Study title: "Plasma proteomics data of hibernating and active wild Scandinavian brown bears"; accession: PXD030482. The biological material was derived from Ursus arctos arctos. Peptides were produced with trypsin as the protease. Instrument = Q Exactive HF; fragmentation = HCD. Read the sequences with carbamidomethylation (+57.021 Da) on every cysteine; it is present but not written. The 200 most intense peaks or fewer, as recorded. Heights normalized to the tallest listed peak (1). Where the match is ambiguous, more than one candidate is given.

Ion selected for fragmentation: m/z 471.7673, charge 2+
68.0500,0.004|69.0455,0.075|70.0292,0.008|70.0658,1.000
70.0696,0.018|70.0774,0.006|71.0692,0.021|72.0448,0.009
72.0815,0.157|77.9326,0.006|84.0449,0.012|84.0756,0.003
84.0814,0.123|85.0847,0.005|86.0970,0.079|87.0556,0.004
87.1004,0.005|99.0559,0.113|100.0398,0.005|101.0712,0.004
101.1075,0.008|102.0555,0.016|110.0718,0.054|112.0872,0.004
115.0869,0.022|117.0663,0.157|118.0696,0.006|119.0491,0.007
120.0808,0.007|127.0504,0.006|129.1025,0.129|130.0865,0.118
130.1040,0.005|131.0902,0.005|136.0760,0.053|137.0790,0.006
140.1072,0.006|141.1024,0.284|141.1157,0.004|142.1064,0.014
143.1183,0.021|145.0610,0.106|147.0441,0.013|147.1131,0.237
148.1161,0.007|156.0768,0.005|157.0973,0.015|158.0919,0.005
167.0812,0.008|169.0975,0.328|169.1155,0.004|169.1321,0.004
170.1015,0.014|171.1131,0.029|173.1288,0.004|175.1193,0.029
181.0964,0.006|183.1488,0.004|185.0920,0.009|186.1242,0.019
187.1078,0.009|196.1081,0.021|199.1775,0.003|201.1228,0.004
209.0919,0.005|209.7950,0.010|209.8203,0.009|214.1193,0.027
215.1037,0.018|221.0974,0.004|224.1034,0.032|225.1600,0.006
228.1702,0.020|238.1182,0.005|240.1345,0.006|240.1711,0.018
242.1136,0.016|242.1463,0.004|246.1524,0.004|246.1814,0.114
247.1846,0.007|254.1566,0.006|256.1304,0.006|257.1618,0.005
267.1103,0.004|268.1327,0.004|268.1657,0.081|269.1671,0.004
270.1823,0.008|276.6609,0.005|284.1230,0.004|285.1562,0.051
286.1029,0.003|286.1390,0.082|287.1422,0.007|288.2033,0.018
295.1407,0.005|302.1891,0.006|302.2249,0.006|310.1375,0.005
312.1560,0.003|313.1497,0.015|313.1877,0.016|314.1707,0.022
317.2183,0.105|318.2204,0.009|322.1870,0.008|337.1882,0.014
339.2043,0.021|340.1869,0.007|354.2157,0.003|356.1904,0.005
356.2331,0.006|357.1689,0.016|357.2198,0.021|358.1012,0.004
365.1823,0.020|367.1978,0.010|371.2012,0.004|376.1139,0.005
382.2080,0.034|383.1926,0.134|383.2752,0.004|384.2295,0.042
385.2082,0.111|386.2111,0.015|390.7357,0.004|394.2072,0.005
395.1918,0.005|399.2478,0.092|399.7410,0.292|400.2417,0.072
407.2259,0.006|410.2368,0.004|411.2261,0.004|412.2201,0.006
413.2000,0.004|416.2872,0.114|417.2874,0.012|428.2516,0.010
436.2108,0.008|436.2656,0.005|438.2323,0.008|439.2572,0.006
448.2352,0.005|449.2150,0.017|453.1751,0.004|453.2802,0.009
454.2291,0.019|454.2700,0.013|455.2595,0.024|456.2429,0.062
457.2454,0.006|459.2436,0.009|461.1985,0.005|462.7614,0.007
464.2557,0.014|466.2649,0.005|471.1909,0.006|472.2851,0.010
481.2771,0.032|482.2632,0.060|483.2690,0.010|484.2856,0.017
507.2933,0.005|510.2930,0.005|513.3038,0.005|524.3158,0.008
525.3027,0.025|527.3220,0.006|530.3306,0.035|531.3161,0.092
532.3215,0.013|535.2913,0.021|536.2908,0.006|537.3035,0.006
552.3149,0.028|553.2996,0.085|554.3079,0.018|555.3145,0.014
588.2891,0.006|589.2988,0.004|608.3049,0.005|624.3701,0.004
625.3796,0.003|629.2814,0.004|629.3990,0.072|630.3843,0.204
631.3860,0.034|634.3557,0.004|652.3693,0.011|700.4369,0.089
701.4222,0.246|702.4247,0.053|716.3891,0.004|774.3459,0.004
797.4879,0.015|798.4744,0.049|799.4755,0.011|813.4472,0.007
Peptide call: GSPAVN[Deamidated]VAVK
P(correct): 0.98
Error: +2.0 ppm | Cleavages seen: 8 of 9 | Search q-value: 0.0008 | Order taken from the database: G1-S2
Peaks accounted for: immonium P 70.0658; immonium P 13C 71.0692; immonium V 72.0815; immonium K-NH3 84.0814; immonium K-NH3 13C 85.0847; immonium K 101.1075; a2 117.0663; a2 13C 118.0696; b2-H2O 127.0504; y1-H2O 129.1025; y1-NH3 130.0865; y1-H2O 13C 130.1040; y1-NH3 13C 131.0902; internal PA-CO 141.1024; internal PA-CO 13C 142.1064; internal AV-CO 143.1183; b2 145.0610; y1 147.1131; y1 13C 148.1161; internal SP-CO 157.0973; internal SP-H2O 167.0812; internal PA 169.0975; internal PA 13C 170.1015; internal AV 171.1131; internal SP 185.0920; internal VN[Deamidated]-CO 187.1078; a3 214.1193; internal VN[Deamidated] 215.1037; b3-H2O 224.1034; y2-H2O 228.1702; internal SPA-H2O 238.1182; b3 242.1136; y2 246.1814; y2 13C 247.1846; internal SPA 256.1304; internal PAV 268.1657; internal PAV 13C 269.1671; internal VAV 270.1823; a4 285.1562; internal AVN[Deamidated] 286.1390; internal AVN[Deamidated] 13C 287.1422; b4-H2O 295.1407; b4 313.1497; internal VN[Deamidated]V 314.1707; y3 317.2183; y3 13C 318.2204; internal PAVN[Deamidated] 383.1926; internal AVN[Deamidated]V 385.2082; internal AVN[Deamidated]V 13C 386.2111; b5-H2O 394.2072; y8++ 399.7410; y8++ 13C 400.2417; b5 412.2201; y4 416.2872; y4 13C 417.2874; prec-H2O++ 462.7614; internal PAVN[Deamidated]V 482.2632; internal PAVN[Deamidated]V 13C 483.2690; y5 531.3161; y5 13C 532.3215; internal PAVN[Deamidated]VA 553.2996; internal PAVN[Deamidated]VA 13C 554.3079; b7-H2O 608.3049; y6 630.3843; y6 13C 631.3860; y7 701.4222; y7 13C 702.4247; y8 798.4744; y8 13C 799.4755